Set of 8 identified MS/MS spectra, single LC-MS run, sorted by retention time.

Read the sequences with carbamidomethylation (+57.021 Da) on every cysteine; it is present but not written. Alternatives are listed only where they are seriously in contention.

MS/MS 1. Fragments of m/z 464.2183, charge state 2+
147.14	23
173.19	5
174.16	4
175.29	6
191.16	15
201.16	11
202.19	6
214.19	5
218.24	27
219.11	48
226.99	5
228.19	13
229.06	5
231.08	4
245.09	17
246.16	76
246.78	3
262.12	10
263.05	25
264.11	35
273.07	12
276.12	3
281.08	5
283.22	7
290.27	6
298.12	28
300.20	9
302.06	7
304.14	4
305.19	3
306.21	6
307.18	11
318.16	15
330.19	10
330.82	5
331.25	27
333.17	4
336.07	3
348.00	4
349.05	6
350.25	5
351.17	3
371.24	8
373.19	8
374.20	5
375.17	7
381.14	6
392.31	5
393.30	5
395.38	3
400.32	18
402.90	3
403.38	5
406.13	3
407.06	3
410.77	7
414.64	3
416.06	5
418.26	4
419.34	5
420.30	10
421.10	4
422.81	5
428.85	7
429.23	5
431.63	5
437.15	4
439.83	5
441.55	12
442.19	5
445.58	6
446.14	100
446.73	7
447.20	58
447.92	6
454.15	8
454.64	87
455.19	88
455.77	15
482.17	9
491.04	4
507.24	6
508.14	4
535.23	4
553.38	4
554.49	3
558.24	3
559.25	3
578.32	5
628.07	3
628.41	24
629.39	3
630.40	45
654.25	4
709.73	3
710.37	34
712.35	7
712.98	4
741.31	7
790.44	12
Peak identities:
  147.14 y1
  201.16 y2-NH3
  218.24 y2
  298.12 b2
  333.17 y3
  420.30 y4
  455.19 precursor-H2O^2+
  630.40 y6
  710.37 b6
  790.44 y7
First choice: HCPLSDAK (confidence 99%)
Bonds covered: 6 of 7; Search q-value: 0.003

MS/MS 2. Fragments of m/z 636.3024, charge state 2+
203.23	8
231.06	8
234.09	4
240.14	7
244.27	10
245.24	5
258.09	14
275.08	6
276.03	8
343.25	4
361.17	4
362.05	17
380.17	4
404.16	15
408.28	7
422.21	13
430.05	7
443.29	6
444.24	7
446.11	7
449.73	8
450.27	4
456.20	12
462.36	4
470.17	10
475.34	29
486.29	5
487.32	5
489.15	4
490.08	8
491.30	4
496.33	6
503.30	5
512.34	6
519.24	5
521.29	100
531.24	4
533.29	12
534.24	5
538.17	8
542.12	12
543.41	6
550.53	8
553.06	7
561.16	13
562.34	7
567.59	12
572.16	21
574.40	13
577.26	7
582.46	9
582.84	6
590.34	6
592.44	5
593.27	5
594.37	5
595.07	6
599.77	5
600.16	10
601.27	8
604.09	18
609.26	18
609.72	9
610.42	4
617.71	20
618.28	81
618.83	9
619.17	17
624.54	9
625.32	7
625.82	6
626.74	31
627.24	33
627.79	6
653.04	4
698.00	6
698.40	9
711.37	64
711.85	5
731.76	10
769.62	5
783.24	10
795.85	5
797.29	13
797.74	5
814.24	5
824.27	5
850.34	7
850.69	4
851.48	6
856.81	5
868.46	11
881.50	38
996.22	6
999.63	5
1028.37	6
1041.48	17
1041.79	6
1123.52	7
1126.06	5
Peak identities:
  203.23 a2
  231.06 b2
  258.09 y2-H2O
  276.03 y2
  404.16 y4
  430.05 b4-H2O
  475.34 y5
  521.29 y10^2+
  533.29 a5
  561.16 b5
  574.40 y6
  627.24 precursor-H2O^2+
  698.40 b6
  711.37 y7
  797.29 b7
  850.34 b8-H2O
  868.46 b8
  881.50 y9
  1041.48 y10
First choice: TECGIHVAGAEK (confidence 99%)
Bonds covered: 7 of 11; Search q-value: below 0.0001

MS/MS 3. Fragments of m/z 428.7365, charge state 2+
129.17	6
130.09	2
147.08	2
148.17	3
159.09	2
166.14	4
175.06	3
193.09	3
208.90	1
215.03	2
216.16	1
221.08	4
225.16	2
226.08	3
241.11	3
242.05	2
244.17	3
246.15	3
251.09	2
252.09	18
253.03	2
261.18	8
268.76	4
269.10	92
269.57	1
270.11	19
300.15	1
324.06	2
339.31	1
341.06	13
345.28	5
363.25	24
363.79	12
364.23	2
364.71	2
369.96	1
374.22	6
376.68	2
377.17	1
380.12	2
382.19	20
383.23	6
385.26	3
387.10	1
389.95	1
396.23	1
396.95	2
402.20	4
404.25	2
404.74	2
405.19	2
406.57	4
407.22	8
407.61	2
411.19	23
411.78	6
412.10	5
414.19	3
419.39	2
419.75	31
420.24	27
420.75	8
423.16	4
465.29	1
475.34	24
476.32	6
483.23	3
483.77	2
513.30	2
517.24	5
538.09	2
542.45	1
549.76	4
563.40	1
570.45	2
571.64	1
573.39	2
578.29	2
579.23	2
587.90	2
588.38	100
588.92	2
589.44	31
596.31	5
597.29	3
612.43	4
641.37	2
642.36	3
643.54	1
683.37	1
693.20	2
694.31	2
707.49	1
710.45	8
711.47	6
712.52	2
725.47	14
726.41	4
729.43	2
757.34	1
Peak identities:
  129.17 y1-H2O
  147.08 y1
  241.11 a2
  244.17 y2-NH3
  251.09 b2-H2O
  252.09 b2-NH3
  261.18 y2
  269.10 b2
  363.25 y6^2+
  374.22 y3
  382.19 b3
  383.23 b3 isotope
  419.75 precursor-H2O^2+
  475.34 y4
  476.32 y4 isotope
  483.23 b4
  588.38 y5
  596.31 b5
  710.45 b6
  725.47 y6
  726.41 y6 isotope
First choice: MHITLNK (confidence 99%)
Bonds covered: 6 of 6; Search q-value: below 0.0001

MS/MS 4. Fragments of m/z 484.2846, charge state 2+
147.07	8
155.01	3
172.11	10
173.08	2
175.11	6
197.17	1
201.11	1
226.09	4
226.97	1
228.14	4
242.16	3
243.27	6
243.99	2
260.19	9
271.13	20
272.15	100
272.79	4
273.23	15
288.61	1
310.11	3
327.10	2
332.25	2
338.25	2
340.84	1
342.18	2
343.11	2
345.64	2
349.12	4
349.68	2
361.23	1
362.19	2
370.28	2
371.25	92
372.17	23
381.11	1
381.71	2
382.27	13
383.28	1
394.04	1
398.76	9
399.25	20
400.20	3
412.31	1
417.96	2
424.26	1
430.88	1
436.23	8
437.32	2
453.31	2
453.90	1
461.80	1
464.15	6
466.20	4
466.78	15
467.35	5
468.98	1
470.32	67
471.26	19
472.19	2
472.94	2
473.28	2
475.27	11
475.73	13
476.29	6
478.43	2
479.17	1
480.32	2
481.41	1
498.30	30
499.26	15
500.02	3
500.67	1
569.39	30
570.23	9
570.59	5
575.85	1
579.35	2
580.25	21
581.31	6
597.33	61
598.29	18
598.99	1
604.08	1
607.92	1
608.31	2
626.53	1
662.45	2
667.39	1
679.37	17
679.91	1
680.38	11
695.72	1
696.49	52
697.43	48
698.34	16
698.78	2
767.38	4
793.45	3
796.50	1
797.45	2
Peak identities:
  155.01 b2-NH3
  172.11 b2
  175.11 y1
  243.27 a3
  271.13 b3
  272.15 y2
  371.25 y3
  372.17 y3 isotope
  382.27 b4-NH3
  383.28 b4-NH3 isotope
  398.76 y7^2+
  399.25 b4
  400.20 b4 isotope
  470.32 y4
  471.26 y4 isotope
  475.27 precursor-H2O^2+
  498.30 b5
  569.39 y5
  570.23 y5 isotope
  579.35 b6-H2O
  580.25 b6-NH3
  581.31 b6-NH3 isotope
  597.33 b6
  598.29 b6 isotope
  679.37 b7-NH3
  696.49 b7
  697.43 y6
  698.34 y6 isotope
  793.45 b8
First choice: GNVQVVVPR (confidence 99%)
Bonds covered: 7 of 8; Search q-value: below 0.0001

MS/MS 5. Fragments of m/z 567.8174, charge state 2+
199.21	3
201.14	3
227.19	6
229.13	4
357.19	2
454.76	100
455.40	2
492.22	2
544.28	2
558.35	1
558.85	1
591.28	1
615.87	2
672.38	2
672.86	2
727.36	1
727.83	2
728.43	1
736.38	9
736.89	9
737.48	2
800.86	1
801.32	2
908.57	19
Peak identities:
  199.21 a2
  227.19 b2
  454.76 y8^2+
  492.22 y4
  544.28 b5
  736.38 y6-H2O
  908.57 y8
First choice: LLPGYVSVMR (confidence 90%)
Bonds covered: 3 of 9; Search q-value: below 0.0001

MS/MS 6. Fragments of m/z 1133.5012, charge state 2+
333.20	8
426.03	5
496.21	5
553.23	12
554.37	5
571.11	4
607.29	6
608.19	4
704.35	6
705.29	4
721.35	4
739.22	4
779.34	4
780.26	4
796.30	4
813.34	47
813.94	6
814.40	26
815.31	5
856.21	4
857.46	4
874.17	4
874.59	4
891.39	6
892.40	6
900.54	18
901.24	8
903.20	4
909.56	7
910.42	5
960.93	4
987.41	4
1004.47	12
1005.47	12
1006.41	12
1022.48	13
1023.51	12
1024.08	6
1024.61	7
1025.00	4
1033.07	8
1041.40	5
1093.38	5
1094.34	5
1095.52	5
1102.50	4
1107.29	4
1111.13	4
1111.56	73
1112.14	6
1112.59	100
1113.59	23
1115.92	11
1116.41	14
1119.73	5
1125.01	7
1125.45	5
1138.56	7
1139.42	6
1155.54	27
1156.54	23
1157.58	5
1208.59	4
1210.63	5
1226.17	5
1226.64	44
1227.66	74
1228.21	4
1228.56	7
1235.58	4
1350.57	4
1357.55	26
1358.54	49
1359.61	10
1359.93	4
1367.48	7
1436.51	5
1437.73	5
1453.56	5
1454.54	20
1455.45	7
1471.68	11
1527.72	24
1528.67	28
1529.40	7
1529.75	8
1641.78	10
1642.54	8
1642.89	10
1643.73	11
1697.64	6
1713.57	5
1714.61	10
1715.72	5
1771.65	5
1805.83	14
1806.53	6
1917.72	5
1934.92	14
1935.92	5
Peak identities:
  333.20 y3
  496.21 y4
  553.23 y5
  554.37 y5 isotope
  607.29 b6-H2O
  721.35 b7-H2O
  739.22 b7
  779.34 b8-NH3
  813.34 y7
  891.39 b9-H2O
  892.40 b9-NH3
  900.54 y8
  909.56 b9
  910.42 b9 isotope
  1022.48 b10-H2O
  1111.56 y10
  1138.56 b11-NH3
  1139.42 b11-NH3 isotope
  1155.54 b11
  1156.54 b11 isotope
  1208.59 y11-H2O
  1226.64 y11
  1235.58 b12-NH3
  1357.55 y12
  1436.51 b14-NH3
  1453.56 b14
  1527.72 y14
  1528.67 y14 isotope
  1641.78 y15
First choice: TTTSAYNGLMDPNSPYGYGTR (confidence 99%)
Bonds covered: 10 of 20; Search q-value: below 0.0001

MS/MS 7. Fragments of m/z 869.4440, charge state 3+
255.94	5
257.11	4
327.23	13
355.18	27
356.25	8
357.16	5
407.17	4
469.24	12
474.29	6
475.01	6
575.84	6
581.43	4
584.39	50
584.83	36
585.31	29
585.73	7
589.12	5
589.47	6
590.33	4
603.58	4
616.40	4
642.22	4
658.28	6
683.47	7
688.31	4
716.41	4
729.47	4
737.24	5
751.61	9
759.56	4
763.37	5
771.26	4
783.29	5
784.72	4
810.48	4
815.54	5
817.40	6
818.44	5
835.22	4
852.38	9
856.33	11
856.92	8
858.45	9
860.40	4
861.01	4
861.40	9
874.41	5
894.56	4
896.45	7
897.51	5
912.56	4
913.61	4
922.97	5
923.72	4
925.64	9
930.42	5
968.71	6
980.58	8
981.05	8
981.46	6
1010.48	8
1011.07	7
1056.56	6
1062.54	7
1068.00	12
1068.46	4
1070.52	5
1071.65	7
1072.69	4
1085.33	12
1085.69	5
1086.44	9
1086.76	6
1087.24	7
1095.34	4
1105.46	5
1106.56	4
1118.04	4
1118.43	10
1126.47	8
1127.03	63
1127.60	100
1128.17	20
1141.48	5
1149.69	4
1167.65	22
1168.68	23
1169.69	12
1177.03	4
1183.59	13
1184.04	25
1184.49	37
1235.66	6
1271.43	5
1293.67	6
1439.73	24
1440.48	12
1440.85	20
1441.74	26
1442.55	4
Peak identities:
  327.23 a4
  355.18 b4
  356.25 b4 isotope
  584.39 y11^2+
  716.41 y6
  783.29 b8
  815.54 y7
  856.33 y16^2+
  912.56 y17^2+
  1070.52 y10
  1127.03 y21^2+
  1167.65 y11
  1235.66 b12
  1439.73 b14
First choice: AALVPGNCLPLEGM[Oxidation]PPGTVINNVEK (confidence 99%)
Bonds covered: 8 of 24; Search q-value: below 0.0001

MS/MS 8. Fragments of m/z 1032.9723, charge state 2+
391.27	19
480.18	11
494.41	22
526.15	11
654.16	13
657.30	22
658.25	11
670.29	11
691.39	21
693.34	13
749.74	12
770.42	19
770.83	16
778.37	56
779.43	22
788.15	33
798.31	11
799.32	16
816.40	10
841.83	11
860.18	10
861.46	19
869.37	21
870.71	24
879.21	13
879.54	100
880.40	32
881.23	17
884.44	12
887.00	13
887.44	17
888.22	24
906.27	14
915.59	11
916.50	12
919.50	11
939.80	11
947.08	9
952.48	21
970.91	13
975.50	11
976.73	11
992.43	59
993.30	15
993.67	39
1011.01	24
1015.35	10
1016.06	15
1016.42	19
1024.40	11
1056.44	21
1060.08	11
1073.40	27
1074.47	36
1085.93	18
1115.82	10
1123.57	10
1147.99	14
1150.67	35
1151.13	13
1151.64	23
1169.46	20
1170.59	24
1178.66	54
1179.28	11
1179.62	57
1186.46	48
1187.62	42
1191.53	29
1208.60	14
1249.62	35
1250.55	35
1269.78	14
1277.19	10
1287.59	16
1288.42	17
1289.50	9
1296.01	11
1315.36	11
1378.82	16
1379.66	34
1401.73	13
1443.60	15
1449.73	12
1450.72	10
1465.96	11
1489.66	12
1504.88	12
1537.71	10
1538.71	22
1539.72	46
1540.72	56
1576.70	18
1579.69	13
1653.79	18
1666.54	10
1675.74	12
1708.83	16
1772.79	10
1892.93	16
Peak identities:
  391.27 y3
  691.39 y6
  778.37 y7
  779.43 y7 isotope
  798.31 b9-H2O
  816.40 b9
  861.46 y8-H2O
  869.37 b10-H2O
  879.54 y8
  880.40 y8 isotope
  887.44 b10
  975.50 y9-NH3
  992.43 y9
  993.30 y9 isotope
  1073.40 b11
  1178.66 y10
  1186.46 b12
  1187.62 b12 isotope
  1249.62 y11
  1287.59 b13
  1378.82 y12
  1449.73 y13
  1450.72 y13 isotope
First choice: GGGSVEEAEAWITSNSVSER (confidence 99%)
Bonds covered: 9 of 19; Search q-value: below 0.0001

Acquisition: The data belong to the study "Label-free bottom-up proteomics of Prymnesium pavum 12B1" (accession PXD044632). Taxonomy: Prymnesium parvum. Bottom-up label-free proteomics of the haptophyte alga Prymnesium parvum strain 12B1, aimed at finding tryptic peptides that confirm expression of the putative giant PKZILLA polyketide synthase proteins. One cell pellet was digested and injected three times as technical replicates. Recorded for this sample: strain: 12B1; material: lyophilized cell pellet; extract: tryptic peptides (urea/SDS lysate). Proteolytic enzyme: trypsin. The peptide ions were fragmented by CID; the mass spectrometer was Orbitrap Fusion. Low-resolution MS/MS; allow 0.5 m/z on fragment masses.